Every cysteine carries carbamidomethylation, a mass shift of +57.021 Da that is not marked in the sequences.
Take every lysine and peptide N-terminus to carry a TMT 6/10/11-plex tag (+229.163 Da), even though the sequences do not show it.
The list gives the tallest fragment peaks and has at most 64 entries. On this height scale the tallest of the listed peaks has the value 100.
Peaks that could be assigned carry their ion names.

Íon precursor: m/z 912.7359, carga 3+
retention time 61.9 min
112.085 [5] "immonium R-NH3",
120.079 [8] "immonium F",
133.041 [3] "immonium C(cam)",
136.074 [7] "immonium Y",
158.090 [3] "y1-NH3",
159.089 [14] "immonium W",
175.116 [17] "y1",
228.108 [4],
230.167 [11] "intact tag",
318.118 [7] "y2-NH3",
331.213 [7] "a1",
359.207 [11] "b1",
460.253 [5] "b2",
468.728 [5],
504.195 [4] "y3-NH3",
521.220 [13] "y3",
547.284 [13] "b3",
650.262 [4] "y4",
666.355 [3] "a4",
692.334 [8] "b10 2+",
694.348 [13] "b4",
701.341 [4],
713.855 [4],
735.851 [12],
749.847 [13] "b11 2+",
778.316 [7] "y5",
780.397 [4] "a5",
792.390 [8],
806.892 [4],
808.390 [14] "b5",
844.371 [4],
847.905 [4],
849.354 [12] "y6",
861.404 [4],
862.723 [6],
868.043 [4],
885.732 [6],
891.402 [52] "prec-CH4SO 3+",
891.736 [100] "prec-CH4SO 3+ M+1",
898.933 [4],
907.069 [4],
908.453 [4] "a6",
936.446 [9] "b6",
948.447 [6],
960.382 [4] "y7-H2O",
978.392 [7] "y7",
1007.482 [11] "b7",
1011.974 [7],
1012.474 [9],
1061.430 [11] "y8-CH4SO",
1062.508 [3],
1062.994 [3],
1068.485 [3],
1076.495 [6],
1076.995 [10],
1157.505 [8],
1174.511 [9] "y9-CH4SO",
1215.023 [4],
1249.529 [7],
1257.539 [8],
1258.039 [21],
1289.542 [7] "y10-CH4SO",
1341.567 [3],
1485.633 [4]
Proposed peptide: ETSFNQAYGRDLM[+15.9949]EAQEWCR
Assignment confidence: high, 99%
Precursor mass error: -15.1 ppm
Bonds covered: 15 of 19
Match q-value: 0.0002
Observed mass: 2735.186 Da

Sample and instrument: Organism of origin: Mus musculus. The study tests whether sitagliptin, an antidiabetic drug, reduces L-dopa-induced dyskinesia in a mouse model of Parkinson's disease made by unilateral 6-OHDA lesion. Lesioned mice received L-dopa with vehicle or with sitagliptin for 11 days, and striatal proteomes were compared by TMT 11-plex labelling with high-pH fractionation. Sample details: run type: fraction series; material: striatum; mixed conditions: vehicle + L-dopa and sitagliptin + L-dopa; fraction: fraction 07. The sample was digested using trypsin. Fragment spectra were generated by HCD and measured on Orbitrap Exploris 240.